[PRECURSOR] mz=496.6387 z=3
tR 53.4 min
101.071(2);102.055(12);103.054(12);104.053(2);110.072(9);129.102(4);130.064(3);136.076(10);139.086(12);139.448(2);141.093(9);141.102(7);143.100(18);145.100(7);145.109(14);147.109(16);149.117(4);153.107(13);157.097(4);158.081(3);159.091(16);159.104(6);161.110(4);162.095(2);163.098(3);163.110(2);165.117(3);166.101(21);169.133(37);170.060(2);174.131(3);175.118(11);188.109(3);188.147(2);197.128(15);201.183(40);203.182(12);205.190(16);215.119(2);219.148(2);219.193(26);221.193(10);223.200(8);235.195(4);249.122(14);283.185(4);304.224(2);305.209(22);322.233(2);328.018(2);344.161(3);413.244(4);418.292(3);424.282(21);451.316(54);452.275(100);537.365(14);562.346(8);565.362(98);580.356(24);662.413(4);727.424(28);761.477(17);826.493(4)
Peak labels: 451.316 [y1] | 580.356 [y2] | 727.424 [y3] | 826.493 [y4] | 452.275 [b1] | 565.362 [b2] | 662.413 [b3] | 761.477 [b4] | 562.346 [y2-18] | 424.282 [a1] | 537.365 [a2] | 169.133 [PV-28 internal] | 197.128 [PV internal] | 102.055 [immonium E] | 305.209 [tag ion]
Matches:
#1 [+304.2054]-FLPVFEK[+304.2054] - very high
Mods: an iTRAQ 8-plex tag on the N-terminus and an iTRAQ 8-plex tag on K7; Formula: C59[13C]14H114N14[15N]2O16; Calculated monoisotopic mass: 1486.9009 Da; Precursor mass error: -4.5 ppm; Matched intensity: 54%; Bonds covered: 6 of 6; Organism: Ctenopharyngodon idella

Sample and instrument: The protease here was trypsin. Data acquired on Q Exactive.